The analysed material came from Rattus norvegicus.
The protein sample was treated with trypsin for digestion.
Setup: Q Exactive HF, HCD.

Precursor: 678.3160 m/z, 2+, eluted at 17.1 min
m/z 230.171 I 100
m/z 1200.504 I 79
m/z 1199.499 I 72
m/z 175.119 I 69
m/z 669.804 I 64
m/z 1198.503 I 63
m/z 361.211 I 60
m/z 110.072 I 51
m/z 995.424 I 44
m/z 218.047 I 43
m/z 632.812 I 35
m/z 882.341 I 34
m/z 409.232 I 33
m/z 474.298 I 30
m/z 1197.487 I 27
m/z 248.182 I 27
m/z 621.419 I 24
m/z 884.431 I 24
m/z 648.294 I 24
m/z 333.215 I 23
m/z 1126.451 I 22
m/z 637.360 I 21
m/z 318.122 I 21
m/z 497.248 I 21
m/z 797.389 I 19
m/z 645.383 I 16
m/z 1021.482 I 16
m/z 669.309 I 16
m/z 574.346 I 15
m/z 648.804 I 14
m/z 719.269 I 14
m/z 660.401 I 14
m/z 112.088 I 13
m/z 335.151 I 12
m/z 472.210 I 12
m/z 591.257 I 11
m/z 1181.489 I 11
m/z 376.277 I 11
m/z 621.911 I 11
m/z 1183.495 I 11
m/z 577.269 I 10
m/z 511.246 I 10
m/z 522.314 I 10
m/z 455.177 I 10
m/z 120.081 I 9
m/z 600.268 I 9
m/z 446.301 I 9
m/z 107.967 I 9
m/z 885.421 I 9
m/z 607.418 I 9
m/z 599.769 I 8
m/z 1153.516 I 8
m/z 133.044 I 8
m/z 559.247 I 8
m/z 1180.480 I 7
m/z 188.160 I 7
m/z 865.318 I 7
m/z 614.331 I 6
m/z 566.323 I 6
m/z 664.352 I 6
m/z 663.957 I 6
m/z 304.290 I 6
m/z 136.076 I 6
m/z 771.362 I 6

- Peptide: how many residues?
  Its length is 8 residues.

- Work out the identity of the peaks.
  175.119 y1 +R, 335.151 y2 +C(cam), 472.210 y3 +H, 559.247 y4 +S, 719.269 y5 +C(cam), 882.341 y6 +Y, 995.424 y7 +I, 361.211 b1 +(tmt)-M, 474.298 b2 +I, 637.360 b3 +Y, 797.389 b4 +C(cam), 884.431 b5 +S, 1021.482 b6 +H, 511.246 b6 2+, 591.257 b7 2+ +C(cam), 318.122 y2-NH3, 455.177 y3-NH3, 865.318 y6-NH3, 333.215 a1, 446.301 a2, 669.309 precursor-H2O 2+, 669.804 precursor-NH3 2+, 110.072 imm H, 112.088 imm R-NH3, 133.044 imm C(cam), 136.076 imm Y, 230.171 whole tag

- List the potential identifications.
    (tmt)-MIYC(cam)SHC(cam)R | 99%